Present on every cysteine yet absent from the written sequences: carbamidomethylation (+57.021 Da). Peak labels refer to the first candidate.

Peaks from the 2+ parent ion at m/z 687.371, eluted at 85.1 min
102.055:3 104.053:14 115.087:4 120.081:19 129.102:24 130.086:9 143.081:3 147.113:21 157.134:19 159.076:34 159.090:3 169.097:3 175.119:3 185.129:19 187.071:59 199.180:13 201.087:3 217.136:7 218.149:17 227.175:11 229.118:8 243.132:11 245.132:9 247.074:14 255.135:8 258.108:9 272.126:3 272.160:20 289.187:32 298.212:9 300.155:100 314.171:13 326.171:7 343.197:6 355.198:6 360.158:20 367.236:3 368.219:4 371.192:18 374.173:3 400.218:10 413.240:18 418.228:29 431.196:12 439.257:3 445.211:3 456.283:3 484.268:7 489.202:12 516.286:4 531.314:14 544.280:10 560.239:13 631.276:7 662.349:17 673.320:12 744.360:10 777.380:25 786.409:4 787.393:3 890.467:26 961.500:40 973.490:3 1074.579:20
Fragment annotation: y1 = 147.113, y2 = 218.149, y3 = 289.187, y4 = 418.228, y5 = 531.314, y6 = 662.349, y7 = 777.380, y8 = 890.467, y9 = 961.500, y10 = 1074.579, b2 = 187.071, b3 = 300.155, b4 = 413.240, y1-H2O = 129.102, y1-NH3 = 130.086, y4-H2O = 400.218, a2 = 159.076, a3 = 272.160, internal AA-CO = 115.087, internal AA = 143.081, internal AI-CO = 157.134, internal AI = 185.129, internal IL-CO = 199.180, internal EA = 201.087, internal MI-CO = 217.136, internal IL = 227.175, internal LD = 229.118, internal IE = 243.132, internal MI = 245.132, internal DM = 247.074, internal EAA = 272.126, internal AIL = 298.212, internal IEA = 314.171, internal LDM = 360.158, internal MIE = 374.173, internal ALDM = 431.196, internal MIEA = 445.211, internal DMIE = 489.202, imm. E = 102.055, imm. M = 104.053
Sequence: DAILALDMIEAAK - 99%
Modified residues: none; Observed mass: 1372.727 Da; Residues whose order the peaks leave open: D1-A2

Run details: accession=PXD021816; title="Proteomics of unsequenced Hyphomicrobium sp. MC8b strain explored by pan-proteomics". The sample analysed here came from Hyphomicrobium sp. MC8b. Conditions of this sample: strain: MC8b; material: cells; medium: mineral minimal medium; time: exponential phase; genome: PRJEB40967. Enzyme used for proteolysis: trypsin. Acquisition instrument: Q Exactive HF.